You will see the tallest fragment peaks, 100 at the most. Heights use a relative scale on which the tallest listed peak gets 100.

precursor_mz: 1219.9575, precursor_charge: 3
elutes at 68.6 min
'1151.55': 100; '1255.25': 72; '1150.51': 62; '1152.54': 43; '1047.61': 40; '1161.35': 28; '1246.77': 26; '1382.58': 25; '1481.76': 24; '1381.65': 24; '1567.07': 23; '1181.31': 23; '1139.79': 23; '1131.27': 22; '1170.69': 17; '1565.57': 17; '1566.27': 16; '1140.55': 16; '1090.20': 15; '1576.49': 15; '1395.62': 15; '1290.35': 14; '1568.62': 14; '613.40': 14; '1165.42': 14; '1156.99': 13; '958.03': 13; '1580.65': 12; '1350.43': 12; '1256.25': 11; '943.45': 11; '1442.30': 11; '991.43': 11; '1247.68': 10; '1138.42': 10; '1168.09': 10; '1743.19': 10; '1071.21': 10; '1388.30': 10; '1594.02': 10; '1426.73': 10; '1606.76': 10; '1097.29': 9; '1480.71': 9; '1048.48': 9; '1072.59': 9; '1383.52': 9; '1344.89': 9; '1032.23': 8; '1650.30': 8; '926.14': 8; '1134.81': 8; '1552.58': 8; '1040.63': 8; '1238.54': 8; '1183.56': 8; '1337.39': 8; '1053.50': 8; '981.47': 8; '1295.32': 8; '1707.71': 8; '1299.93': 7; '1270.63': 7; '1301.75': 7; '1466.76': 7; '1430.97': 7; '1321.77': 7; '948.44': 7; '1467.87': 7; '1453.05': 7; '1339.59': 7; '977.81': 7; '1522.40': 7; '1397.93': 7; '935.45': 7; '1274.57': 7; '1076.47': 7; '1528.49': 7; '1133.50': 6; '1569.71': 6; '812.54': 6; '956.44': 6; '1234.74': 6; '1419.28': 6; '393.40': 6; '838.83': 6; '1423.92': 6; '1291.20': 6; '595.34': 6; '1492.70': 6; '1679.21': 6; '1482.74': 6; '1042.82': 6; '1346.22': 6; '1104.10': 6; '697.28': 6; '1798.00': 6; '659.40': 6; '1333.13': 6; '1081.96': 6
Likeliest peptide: NNLGELINTLNAAKVPADTEVVC(cam)APPTAYIDFAR
Confidence: 90%
Also possible: none
PTMs: carbamidomethylation on C23
Calculated mass: 3656.8508 Da
Mass error: -0.0 ppm
Share of listed intensity explained: 23%
Backbone bonds with an ion: 9 of 33
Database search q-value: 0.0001
Species: Bos taurus
Measured neutral mass: 3656.851 Da
Marked peaks: {"y21-H2O++": 1151.55, "y10": 1150.51, "y12 M+1": 1382.58, "y12": 1381.65, "y29++": 1566.27, "y26++": 1395.62, "y13": 1480.71, "y9": 1053.50, "b14": 1466.76, "b14 M+1": 1467.87, "y27++": 1453.05, "y10-NH3": 1133.50, "y8": 956.44}

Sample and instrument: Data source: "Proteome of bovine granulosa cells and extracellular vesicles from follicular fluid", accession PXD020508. The sample under study is from Bos taurus. The sample: material: granulosa cells; setting: small antral follicles 3-6 mm; extract: SDS-PAGE 10 bands, in-gel trypsin digest. The digest was prepared with trypsin. Instrument: LTQ Orbitrap Velos. MS2 resolution: low (0.5 m/z tolerance).